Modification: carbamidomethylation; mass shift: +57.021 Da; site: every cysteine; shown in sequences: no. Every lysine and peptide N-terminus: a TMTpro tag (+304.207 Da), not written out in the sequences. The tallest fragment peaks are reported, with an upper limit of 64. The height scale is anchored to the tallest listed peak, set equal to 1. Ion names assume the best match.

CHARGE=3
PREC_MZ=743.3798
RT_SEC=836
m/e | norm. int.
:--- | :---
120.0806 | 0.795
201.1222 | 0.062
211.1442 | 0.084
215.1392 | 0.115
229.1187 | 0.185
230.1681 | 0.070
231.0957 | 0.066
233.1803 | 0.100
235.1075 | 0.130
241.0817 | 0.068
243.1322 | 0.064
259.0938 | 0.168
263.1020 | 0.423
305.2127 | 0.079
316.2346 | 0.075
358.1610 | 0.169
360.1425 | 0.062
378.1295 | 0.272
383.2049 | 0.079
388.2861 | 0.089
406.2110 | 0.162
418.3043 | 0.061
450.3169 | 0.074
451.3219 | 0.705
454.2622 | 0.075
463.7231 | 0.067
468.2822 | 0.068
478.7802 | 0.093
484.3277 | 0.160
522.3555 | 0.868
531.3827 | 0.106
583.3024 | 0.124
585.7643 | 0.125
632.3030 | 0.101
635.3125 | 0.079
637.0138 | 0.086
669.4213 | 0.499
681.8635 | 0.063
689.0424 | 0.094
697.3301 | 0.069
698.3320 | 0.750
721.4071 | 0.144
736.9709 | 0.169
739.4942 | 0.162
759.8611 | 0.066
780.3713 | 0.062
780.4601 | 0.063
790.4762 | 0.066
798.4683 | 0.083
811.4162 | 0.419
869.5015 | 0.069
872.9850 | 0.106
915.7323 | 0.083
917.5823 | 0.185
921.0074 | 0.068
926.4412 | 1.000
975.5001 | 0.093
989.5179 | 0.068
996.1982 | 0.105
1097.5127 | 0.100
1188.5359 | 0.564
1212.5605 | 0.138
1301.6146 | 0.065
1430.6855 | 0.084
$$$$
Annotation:
120.08	imm(F)
201.12	internal DI-CO
215.14	internal IE-CO
229.12	internal DI
231.10	internal EE-CO
235.11	internal DF-CO
241.08	internal EE-H2O
243.13	internal IE
259.09	internal EE
263.10	internal DF
305.21	intact tag
358.16	internal DIE
378.13	internal DFD
451.32	y1
468.28	b1
522.36	y2
583.30	b2
669.42	y3
698.33	b3
780.46	y4-H2O
798.47	y4
811.42	b4
926.44	b5
1188.54	b7
1301.61	b8
1430.69	b9
Putative peptide: YDDIDFDIEEFAK
Certainty: confident, 99%
PTMs: only the fixed ones | Chemical formula: C90[13C]14H152N16[15N]4O33 | Error: -0.3 ppm | Explained intensity: 68% | Cleavages seen: 11 of 12 | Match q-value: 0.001 | Species: Homo sapiens | Specificity: one end was not made by the enzyme | Stretches of unproven order: F6-D7

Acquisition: Sampled organism(s): Homo sapiens. Experimental condition: run type: fraction series; material: spinal cord tissue; extract: high-pH reversed-phase peptide fraction; fraction: 56. The proteins underwent trypsin digestion. The measurements used Orbitrap Astral as the mass spectrometer and HCD for fragmentation.